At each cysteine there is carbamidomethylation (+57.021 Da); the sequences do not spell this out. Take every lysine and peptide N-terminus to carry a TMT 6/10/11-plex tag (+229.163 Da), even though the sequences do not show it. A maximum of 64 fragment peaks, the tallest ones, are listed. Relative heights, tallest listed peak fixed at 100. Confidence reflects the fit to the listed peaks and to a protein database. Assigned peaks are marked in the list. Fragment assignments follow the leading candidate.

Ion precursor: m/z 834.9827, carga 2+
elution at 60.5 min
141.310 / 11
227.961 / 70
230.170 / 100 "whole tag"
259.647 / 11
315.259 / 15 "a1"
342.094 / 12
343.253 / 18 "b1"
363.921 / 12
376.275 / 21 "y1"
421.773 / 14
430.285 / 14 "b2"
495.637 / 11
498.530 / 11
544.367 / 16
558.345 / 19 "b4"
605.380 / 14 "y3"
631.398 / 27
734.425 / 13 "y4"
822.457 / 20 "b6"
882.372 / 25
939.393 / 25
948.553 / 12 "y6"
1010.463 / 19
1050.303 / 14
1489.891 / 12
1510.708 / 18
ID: LSGAYTLEQTK
How sure: 99%
PTMs: only the fixed ones
Chemical formula: C69[13C]8H127N15[15N]2O23
Explained intensity: 44%
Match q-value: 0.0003
Precursor neutral mass: 1667.951 Da

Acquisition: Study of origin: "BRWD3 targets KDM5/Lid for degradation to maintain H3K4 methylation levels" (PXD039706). The specimen is from Drosophila melanogaster. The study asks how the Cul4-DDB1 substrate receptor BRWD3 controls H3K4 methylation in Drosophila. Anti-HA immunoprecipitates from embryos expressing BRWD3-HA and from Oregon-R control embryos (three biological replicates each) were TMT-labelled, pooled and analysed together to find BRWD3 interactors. Conditions of this sample: material: embryos; time: 18-24 h after egg laying; extract: anti-HA immunoprecipitation; mixed conditions: BRWD3-HA IP and Oregon-R control IP, 3 replicates each. The protease here was trypsin. How were the spectra acquired? On Orbitrap Fusion, using HCD.